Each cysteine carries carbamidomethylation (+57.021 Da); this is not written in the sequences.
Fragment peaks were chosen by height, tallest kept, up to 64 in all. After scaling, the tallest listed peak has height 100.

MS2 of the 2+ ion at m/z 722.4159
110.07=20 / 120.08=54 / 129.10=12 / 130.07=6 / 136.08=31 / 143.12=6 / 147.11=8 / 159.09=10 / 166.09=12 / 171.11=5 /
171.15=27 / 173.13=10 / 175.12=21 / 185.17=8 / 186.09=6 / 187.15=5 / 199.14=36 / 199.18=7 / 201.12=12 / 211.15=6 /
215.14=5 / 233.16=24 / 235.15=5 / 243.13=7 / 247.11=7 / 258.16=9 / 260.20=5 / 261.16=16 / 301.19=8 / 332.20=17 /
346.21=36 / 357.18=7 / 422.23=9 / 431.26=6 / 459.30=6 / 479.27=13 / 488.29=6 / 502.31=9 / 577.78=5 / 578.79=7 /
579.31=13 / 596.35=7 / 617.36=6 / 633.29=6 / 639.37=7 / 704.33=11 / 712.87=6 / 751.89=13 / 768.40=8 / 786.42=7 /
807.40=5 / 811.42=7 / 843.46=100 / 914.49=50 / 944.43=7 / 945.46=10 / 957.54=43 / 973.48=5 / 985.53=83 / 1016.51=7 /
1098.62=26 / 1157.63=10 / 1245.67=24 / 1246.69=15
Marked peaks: imm F 120.08; a2 171.15; y1 175.12; int. TL-CO 187.15; b2 199.14; int. TL 215.14; int. FI-CO 233.16; int. EL 243.13; int. FI 261.16; int. FIA 332.20; b3 346.21; y7(2+) 422.23; int. VFIA 431.26; b4 459.30; y5 617.36; y7 843.46; y8 914.49; y9 985.53; y10 1098.62
Best candidate: VVFIAAPELDTLR (99%)
Molecular formula: C67H110N16O19
Monoisotopic mass: 1442.8133 Da
Precursor error: +2.7 ppm
Share of listed intensity explained: 54%
Neutral mass: 1442.817 Da
Order not fixed by the main ion series: P7-E8, L9-L12

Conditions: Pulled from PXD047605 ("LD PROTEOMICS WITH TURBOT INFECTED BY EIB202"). The sample analysed here came from Scophthalmus maximus. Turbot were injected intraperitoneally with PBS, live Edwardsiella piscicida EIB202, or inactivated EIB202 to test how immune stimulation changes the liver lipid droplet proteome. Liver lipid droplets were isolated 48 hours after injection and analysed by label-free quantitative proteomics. Sample details: material: liver lipid droplets; time: 48 hours post-injection; treatment: PBS injection (control). Protease: trypsin. The fragmentation method was HCD, and the measurements were made on Q Exactive HF.